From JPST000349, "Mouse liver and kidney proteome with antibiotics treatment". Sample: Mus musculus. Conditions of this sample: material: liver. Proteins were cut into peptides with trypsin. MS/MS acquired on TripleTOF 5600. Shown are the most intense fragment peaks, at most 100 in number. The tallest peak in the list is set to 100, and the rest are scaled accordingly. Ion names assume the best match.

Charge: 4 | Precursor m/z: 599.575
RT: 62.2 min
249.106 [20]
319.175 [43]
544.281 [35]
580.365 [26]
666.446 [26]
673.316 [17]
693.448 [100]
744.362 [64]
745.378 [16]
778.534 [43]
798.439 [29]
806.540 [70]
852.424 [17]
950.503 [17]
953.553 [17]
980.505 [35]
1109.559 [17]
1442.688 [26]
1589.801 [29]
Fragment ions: y3 at 319.175 | y5 at 544.281 | y6 at 673.316 | y7 at 744.362 | y9 at 980.505 | y10 at 1109.559 | y12 at 1442.688 | b6 at 580.365 | b7 at 693.448 | b8 at 806.540 | a8 at 778.534
Candidate peptides:
* VLRPGGLLFFWEHVAEPQGSR - 90%
Modifications: none
Elemental formula: C112H167N31O28
Calculated monoisotopic mass: 2394.2597 Da
Matched intensity: 74%
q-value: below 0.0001
Protein match: Thiol S-methyltransferase TMT1B (Tmt1b, Q9DD20)
Residues: 163-183
Species: Mus musculus
Observed mass: 2394.271 Da
Residues whose order the peaks leave open: V1-G6, F10-W11, H13-V14, P17-Q18, G19-R21